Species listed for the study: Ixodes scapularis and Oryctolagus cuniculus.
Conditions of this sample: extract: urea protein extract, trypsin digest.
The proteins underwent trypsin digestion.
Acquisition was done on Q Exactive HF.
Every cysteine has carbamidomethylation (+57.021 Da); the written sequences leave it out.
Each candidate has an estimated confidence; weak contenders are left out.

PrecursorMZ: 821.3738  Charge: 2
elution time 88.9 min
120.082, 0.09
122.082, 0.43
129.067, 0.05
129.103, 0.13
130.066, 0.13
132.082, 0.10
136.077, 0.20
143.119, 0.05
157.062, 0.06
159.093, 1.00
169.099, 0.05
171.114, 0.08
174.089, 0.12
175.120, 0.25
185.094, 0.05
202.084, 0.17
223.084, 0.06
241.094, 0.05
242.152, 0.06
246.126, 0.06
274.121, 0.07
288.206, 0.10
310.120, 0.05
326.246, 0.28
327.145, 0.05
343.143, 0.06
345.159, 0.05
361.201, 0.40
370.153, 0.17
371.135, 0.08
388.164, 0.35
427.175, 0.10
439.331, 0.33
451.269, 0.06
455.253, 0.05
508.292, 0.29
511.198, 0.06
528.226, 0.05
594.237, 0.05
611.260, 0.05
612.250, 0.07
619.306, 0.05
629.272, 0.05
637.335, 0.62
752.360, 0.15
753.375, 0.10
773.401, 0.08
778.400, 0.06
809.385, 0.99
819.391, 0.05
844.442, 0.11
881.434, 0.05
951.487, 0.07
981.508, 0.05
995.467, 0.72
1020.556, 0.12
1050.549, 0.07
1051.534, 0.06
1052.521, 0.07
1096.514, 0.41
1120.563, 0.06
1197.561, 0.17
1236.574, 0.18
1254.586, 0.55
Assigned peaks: 175.120 y1, 288.206 y2, 451.269 y3, 508.292 y4, 637.335 y5, 752.360 y6, 809.385 y7, 995.467 y8, 1096.514 y9, 1197.561 y10, 1254.586 y11, 202.084 b2, 388.164 b3, 1236.574 y11-H2O, 370.153 b3-H2O, 371.135 b3-NH3, 427.175 b4-H2O, 528.226 b5-H2O, 629.272 b6-H2O, 174.089 a2, 246.126 internal SW-CO, 274.121 internal SW, 327.145 internal WGT-H2O, 345.159 internal WGT, 136.077 Imm-Y, 159.093 Imm-W
Peptide matches: {"NSWGTTWGDEGYIR": "99%"}
Theoretical neutral mass: 1640.7219 Da; Precursor error: +6.8 ppm; Share of listed intensity explained: 65%; Cleavages seen: 12 of 13; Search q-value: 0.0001; Precursor neutral mass: 1640.733 Da